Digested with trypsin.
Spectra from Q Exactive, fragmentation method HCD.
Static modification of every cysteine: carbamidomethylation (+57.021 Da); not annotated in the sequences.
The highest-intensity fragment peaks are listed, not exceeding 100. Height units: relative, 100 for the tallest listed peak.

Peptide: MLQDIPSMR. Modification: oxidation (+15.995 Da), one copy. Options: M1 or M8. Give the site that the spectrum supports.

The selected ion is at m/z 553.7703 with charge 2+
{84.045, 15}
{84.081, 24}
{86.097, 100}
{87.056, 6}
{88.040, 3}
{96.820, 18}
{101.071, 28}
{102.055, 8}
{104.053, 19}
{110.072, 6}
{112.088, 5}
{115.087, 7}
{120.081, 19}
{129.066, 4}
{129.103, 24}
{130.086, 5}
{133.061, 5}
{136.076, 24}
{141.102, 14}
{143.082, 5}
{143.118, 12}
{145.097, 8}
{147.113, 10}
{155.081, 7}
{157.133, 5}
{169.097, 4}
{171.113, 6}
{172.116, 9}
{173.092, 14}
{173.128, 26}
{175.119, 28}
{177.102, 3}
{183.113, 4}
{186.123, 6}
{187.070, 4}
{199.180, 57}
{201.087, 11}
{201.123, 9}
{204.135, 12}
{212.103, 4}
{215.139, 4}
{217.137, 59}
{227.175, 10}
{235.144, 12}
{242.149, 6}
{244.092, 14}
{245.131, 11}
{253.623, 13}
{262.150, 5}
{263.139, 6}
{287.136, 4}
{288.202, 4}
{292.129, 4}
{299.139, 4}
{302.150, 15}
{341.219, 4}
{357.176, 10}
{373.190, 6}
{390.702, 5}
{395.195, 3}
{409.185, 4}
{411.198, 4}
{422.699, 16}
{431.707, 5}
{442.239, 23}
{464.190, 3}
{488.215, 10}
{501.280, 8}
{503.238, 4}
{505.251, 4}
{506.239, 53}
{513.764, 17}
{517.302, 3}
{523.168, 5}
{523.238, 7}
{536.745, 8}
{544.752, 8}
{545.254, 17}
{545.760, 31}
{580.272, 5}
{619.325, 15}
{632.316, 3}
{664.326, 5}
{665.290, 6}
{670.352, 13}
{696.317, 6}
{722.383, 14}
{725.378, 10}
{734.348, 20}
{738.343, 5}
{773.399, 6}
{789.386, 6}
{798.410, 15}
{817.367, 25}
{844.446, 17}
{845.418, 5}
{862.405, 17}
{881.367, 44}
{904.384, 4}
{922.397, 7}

The modification lies on M8, hence MLQDIPSM[Oxidation]R. The fragment evidence, y4+ at 506.239, y6+ at 734.348 and y7+ at 862.405, agrees with M8 but not with M1.

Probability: 99%
Ion assignments:
Q-NH3 immonium: 84.045
L/I immonium: 86.097
D immonium: 88.040
Q immonium: 101.071
M immonium: 104.053
R-NH3 immonium: 112.088
y1+: 175.119
a2+: 217.137
b2+: 245.131
y4++: 253.623
internal LQD: 357.176
b3+: 373.190
y3+: 409.185
y7-H2O++: 422.699
y7++: 431.707
y4-CH4SO+: 442.239
b4+: 488.215
y4+: 506.239
precursor-NH3++: 545.254
y5+: 619.325
y6-CH4SO+: 670.352
y6+: 734.348
y7-CH4SO+: 798.410
y7+: 862.405